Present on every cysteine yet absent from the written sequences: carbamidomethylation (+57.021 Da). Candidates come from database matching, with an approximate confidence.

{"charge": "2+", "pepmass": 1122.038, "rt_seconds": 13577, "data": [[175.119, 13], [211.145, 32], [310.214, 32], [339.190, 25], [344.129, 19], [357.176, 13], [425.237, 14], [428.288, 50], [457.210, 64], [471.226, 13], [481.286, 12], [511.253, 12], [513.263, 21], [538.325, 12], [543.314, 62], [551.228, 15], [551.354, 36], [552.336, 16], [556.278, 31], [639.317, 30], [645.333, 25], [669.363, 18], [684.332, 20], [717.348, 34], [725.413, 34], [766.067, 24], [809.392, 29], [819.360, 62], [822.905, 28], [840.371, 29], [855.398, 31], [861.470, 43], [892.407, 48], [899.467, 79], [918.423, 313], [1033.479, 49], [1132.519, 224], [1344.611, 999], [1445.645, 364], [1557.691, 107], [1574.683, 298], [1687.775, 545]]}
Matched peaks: y1 (175.119) | PL internal (211.145) | PLV internal (310.214) | b3 (344.129) | b4 (457.210) | PLVLE internal (552.336) | b5 (556.278) | b6 (669.363) | y6 (717.348) | y8 (918.423) | y10 (1132.519) | y12 (1344.611) | y13 (1445.645) | y14 (1574.683) | y15 (1687.775)
Peptide call: DMPLVLETPDVDNSGPAMWR
Confidence in the match: 90%
Modified residues: none
Chemical formula: C97H151N25O32S2
Bond coverage: 10 of 19
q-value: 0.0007
Residues whose order the peaks leave open: D1-P3, P9-D10, V11-D12, N13-S14, G15-W19

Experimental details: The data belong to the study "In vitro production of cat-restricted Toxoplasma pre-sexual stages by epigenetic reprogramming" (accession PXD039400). Species listed for the study: Homo sapiens and Toxoplasma gondii RH. Sample conditions: strain: RH AP2XII-1 mAID / AP2XI-2 mAID; material: infected human foreskin fibroblast cells; genotype: AP2XII-1 and AP2XI-2 conditional double knockdown (auxin-inducible degron); treatment: indole-3-acetic acid (AP2 depletion); time: 48 h; medium: DMEM with 10% fetal bovine serum. Digestion enzyme: trypsin. Instrument = Q Exactive HF.